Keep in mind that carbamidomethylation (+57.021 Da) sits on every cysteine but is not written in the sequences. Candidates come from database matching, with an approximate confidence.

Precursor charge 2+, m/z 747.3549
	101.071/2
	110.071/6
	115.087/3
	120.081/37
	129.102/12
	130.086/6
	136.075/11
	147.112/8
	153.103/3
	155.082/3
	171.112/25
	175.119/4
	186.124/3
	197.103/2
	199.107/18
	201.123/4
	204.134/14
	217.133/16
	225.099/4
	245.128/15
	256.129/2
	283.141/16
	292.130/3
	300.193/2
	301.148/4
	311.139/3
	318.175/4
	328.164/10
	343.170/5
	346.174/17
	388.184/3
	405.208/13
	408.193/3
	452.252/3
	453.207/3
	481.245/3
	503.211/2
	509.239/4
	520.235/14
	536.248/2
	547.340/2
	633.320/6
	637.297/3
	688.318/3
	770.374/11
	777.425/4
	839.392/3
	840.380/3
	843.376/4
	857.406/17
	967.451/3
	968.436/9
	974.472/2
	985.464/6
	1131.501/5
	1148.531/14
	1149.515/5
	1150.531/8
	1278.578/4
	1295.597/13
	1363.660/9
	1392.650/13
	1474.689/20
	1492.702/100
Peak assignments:
- y1, 147.112
- y2, 204.134
- y3, 318.175
- y4, 405.208
- y5, 520.235
- y6, 633.320
- y7, 770.374
- y8, 857.406
- y9, 985.464
- y10, 1148.531
- y11, 1295.597
- y12, 1392.650
- b2, 199.107
- b3, 346.174
- b4, 509.239
- b5, 637.297
- b8, 974.472
- y1-H2O, 129.102
- y1-NH3, 130.086
- y2-H2O, 186.124
- y3-NH3, 301.148
- y4-NH3, 388.184
- y5-NH3, 503.211
- y8-H2O, 839.392
- y8-NH3, 840.380
- y9-H2O, 967.451
- y9-NH3, 968.436
- y10-NH3, 1131.501
- y11-NH3, 1278.578
- y12-NH3^2+, 688.318
- b3-H2O, 328.164
- b7-H2O, 843.376
- b9-H2O^2+, 536.248
- a2, 171.112
- a4, 481.245
- int SH-CO, 197.103
- int PF-CO, 217.133
- int SH, 225.099
- int PF, 245.128
- int FY-CO, 283.141
- int YQ, 292.130
- int FY, 311.139
- int PFY, 408.193
- int SHID, 453.207
- imm Q, 101.071
- imm H, 110.071
- imm F, 120.081
- imm Y, 136.075
Leading candidate: TPFYQSHIDSNGK (confidence 99%)
PTMs: none; Mass error: +0.4 ppm; Explained intensity: 69%; Bonds covered: 12 of 12; Observed mass: 1492.695 Da; Stretches of unproven order: none

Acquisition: Protease: trypsin. Data acquired on Q Exactive. The peak lists were processed by MaxQuant, which moves fragments of known charge to their 1+ m/z.